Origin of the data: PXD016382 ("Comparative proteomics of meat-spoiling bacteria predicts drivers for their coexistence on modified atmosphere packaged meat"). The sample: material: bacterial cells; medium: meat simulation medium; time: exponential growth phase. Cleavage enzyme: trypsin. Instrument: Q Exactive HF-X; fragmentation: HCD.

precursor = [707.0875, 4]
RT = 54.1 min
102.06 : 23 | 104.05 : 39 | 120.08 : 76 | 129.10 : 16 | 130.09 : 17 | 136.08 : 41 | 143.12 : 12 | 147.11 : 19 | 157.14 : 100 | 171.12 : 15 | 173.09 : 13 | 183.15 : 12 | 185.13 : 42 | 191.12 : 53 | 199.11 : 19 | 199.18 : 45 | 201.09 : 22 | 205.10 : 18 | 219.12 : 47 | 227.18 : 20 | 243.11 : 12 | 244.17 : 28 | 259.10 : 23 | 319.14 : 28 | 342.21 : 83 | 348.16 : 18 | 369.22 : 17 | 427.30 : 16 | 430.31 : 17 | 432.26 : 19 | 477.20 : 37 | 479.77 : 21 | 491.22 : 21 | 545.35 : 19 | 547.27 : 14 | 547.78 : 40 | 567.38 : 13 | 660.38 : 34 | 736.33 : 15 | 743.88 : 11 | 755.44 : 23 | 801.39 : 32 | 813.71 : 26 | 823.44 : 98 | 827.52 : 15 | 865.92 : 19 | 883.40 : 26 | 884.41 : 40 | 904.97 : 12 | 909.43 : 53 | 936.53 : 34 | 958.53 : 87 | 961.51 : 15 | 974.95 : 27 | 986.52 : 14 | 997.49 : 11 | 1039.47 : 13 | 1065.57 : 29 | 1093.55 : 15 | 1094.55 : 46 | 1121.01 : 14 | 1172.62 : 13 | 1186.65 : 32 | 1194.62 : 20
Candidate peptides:
#1 AITTPTYEMSEDDEDYHFIHGLLK, 99%
PTMs: none | Chemical formula: C126H185N29O43S | Calculated monoisotopic mass: 2824.2902 Da | Error: +10.9 ppm | Cleavages seen: 12 of 23 | Observed mass: 2824.321 Da | Stretches of unproven order: A1-I2, P5-T6, D13-H17, F18-H20, G21-L23
Ion assignments: {"157.14": "a2+", "120.08": "F immonium", "909.43": "y15++", "185.13": "b2+", "136.08": "Y immonium", "104.05": "M immonium", "801.39": "y13++", "974.95": "y16++", "813.71": "y20+++", "102.06": "E immonium", "491.22": "internal-PTYE", "147.11": "y1+", "865.92": "y14++", "130.09": "y1-NH3+", "369.22": "b4-H2O+", "430.31": "y4+", "129.10": "y1-H2O+", "827.52": "y7+", "1121.01": "y18++", "1039.47": "y17++", "743.88": "y12++"}